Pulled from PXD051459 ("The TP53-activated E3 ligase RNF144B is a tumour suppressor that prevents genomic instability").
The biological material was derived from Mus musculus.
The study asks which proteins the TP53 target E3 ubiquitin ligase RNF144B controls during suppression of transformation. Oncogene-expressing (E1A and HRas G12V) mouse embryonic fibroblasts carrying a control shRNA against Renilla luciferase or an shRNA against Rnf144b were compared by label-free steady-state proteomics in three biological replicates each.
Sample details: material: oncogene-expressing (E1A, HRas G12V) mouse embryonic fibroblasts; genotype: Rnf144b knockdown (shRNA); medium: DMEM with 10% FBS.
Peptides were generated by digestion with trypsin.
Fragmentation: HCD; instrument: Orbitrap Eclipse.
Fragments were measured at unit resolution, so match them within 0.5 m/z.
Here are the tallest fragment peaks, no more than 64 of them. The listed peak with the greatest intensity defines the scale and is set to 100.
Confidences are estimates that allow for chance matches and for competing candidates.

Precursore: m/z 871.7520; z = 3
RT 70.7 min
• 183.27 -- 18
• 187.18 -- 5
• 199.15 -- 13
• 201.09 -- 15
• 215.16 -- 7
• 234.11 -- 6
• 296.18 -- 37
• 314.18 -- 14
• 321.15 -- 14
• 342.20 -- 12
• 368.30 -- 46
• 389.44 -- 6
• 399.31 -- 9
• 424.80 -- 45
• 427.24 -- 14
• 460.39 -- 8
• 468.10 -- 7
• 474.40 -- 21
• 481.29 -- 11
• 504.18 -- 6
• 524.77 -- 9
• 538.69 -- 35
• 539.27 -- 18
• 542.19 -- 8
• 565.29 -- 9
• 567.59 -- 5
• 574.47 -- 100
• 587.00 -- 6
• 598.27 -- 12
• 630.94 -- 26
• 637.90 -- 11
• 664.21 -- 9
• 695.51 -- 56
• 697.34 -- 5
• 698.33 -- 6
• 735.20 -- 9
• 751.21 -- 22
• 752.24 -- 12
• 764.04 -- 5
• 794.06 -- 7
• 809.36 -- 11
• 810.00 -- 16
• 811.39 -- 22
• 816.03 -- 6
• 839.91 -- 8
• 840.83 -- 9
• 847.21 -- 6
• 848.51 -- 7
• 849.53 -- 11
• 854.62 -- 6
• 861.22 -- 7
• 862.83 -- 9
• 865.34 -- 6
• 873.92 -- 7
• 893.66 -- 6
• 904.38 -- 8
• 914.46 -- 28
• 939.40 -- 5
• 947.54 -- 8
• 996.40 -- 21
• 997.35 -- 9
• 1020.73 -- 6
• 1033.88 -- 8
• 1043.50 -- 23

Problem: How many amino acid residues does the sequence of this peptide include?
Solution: 24 residues.

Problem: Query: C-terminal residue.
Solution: K, that is, lysine.

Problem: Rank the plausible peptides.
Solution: DRPSAAHIVEALELDGQC(cam)C(cam)GLSSK [99%]

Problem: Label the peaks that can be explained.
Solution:
234.11  y2
321.15  y3
368.30  b7^2
424.80  b8^2
474.40  b9^2
538.69  b10^2
574.47  b11^2
598.27  b6
630.94  b12^2
695.51  b13^2
735.20  b7
809.36  b15^2
811.39  y7
848.51  b8
939.40  y8
947.54  b9
996.40  y9
997.35  y9 M+1

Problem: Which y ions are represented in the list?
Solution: y2, y3, y7, y8 and y9.

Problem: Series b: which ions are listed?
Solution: b6, b7, b8, b9, b10, b11, b12, b13 and b15.